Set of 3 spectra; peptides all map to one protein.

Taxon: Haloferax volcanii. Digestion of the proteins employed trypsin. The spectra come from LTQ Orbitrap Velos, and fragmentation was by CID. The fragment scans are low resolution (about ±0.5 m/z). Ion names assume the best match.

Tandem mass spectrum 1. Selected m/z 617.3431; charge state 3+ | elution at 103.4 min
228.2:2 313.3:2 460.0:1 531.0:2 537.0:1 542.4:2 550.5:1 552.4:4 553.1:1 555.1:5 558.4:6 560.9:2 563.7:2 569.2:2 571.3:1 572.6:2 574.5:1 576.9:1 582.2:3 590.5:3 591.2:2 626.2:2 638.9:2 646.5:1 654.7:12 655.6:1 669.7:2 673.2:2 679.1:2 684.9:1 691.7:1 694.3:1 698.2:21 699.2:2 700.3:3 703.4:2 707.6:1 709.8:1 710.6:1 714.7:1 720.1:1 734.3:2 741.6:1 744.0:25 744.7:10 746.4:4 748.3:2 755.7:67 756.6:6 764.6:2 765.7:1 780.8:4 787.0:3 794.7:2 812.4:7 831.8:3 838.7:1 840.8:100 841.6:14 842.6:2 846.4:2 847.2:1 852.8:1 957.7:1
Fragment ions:
  552.4 y(10)++
  582.2 b(7)-H2O
  654.7 y(12)++
  698.2 y(13)++
  746.4 y(14)-H2O++
  755.7 y(14)++
  840.8 y(16)++
Candidates:
1) AVGLDSGFPLIGYRSVAK	99%

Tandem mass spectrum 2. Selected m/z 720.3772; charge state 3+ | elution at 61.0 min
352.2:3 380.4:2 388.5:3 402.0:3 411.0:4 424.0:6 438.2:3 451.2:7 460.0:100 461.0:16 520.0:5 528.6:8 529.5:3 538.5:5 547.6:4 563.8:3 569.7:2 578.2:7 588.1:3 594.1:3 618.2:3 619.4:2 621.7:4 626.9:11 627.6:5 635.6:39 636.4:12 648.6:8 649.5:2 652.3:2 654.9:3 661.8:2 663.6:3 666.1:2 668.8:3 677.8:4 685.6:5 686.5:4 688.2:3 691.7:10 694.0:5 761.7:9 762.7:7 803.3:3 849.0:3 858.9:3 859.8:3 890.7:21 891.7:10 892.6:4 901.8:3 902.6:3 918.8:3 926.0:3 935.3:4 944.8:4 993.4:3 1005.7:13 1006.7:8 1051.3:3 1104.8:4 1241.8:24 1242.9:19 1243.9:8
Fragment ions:
  460.0 b(7)++
  547.6 y(5)
  635.6 b(10)++
  648.6 y(6)
  649.5 y(6) 13C
  761.7 y(7)
  890.7 y(8)
  891.7 y(8) 13C
  918.8 b(7)
  1005.7 y(9)
  1006.7 y(9) 13C
  1104.8 y(10)
  1241.8 y(11)
  1242.9 y(11) 13C
Candidates:
1) RIREFTDHVDEITTTAVR	99%

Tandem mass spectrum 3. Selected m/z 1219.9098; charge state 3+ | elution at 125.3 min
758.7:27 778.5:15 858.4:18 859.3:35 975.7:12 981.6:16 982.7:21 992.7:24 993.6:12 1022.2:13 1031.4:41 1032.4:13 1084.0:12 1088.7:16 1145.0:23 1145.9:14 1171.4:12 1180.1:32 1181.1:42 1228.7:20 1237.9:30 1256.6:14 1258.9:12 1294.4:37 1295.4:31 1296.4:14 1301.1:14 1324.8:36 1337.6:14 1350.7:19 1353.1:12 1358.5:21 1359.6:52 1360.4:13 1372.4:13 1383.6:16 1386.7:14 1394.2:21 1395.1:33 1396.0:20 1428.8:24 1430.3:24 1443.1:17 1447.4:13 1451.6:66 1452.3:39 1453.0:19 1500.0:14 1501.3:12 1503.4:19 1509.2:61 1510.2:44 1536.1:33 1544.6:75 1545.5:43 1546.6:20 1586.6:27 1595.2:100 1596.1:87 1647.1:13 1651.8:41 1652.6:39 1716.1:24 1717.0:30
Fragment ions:
  778.5 y(6)
  858.4 y(15)++
  981.6 y(17)++
  992.7 y(8)
  993.6 y(8) 13C
  1022.2 y(18)-H2O++
  1031.4 y(18)++
  1145.0 y(20)++
  1180.1 y(21)++
  1294.4 y(23)++
  1324.8 b(25)-H2O++
  1358.5 y(24)++
  1383.6 b(26)++
  1394.2 y(25)++
  1451.6 y(26)++
  1544.6 y(28)++
  1595.2 y(29)++
  1651.8 y(30)++
  1716.1 y(31)++
Candidates:
1) NLELTADNAEDIANIVMDAEGHTIDVDQSTMRR	99%

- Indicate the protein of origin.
  AbrB/MazE/SpoVT family DNA-binding domain-containing protein (FQA18_03420, A0A558GDY4).

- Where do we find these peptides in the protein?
  AVGLDSGFPLIGYRSVAK (198-215), NLELTADNAEDIANIVMDAEGHTIDVDQSTMRR (216-248), RIREFTDHVDEITTTAVR (248-265).

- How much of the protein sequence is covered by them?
  Of 343 residues, they cover 68 (20%).